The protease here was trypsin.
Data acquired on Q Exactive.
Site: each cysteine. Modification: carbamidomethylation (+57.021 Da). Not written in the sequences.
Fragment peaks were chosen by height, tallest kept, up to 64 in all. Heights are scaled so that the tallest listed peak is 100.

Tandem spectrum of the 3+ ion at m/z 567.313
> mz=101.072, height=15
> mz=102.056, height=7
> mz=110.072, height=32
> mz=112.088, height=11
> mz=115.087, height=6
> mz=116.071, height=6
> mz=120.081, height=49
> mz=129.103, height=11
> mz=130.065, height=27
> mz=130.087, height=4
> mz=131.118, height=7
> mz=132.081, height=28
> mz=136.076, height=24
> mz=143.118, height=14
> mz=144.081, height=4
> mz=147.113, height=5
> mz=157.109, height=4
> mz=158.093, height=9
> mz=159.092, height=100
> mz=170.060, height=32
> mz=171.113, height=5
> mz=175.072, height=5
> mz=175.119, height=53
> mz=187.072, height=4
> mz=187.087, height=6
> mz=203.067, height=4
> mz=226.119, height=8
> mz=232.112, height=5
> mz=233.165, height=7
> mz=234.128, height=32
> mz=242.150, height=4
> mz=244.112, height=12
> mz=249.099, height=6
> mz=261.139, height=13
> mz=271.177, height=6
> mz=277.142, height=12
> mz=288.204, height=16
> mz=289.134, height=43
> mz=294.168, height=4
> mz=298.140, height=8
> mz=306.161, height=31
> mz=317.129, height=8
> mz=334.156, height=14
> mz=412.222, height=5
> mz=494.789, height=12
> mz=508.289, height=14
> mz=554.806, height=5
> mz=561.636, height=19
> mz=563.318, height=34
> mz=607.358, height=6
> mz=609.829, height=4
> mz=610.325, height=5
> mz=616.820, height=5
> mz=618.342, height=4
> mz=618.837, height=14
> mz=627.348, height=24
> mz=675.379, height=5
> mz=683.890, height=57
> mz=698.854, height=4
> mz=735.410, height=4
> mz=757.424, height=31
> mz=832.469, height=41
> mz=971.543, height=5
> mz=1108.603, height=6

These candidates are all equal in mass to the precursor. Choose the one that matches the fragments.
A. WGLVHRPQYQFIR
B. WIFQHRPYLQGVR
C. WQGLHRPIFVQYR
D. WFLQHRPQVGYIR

D
Count of matched b and y ions: 4 for A, 7 for B, 2 for C and 12 for D.

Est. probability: 0.99
Assigned peaks: 159.092 W immonium | 683.890 y11^2 | 175.119 y1 | 120.081 F immonium | 832.469 y7 | 563.318 y9^2 | 110.072 H immonium | 757.424 y12^2 | 306.161 a2 | 627.348 y10^2 | 136.076 Y immonium | 561.636 prec-17^3 | 288.204 y2 | 101.072 Q immonium | 334.156 b2 | 508.289 y4 | 618.837 y10-17^2 | 494.789 y8^2 | 112.088 R-17 immonium | 158.093 y1-17 | 226.119 int(PQ) | 607.358 y5 | 1108.603 y9-17 | 271.177 y2-17 | 971.543 y8-17 | 675.379 y11-17^2 | 554.806 y9-17^2 | 616.820 b10-17^2 | 157.109 y1-18 | 294.168 int(HR) | 242.150 int(LQ) | 735.410 y6